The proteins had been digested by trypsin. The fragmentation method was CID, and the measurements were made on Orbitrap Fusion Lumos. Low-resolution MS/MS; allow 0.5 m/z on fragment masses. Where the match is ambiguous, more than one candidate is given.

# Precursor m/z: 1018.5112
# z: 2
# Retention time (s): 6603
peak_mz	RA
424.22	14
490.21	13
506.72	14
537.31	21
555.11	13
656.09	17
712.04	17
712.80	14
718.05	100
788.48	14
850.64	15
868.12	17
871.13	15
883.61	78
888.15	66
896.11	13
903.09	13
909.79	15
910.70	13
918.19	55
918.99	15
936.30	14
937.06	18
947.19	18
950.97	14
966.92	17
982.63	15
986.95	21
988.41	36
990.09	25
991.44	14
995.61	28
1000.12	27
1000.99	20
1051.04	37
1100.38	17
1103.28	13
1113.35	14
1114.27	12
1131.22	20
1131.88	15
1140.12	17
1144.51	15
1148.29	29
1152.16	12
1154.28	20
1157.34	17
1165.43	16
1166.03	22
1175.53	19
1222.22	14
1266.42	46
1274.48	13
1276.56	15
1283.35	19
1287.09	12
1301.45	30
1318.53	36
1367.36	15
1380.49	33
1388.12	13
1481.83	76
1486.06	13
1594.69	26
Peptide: SIIGAITNTNYGIC(+125.05)LDSR 99%
Modifications: N-ethylmaleimide on C14 | Molecular formula: C87H142N24O30S | Monoisotopic mass: 2035.0044 Da | Precursor error: +1.7 ppm | Protein's organism: Mus musculus | Precursor neutral mass: 2035.008 Da
Assignments: b5-H2O at 424.22, y4 at 490.21, b6-H2O at 537.31, b6 at 555.11, b7 at 656.09, y5 at 718.05, y7 at 888.15, y16^2+ at 918.19, y8 at 1051.04, b11 or y9-NH3 at 1148.29, y9 at 1165.43, y10 at 1266.42, b13-NH3 at 1301.45, b13 at 1318.53, y11 at 1380.49, y12 at 1481.83, y13 at 1594.69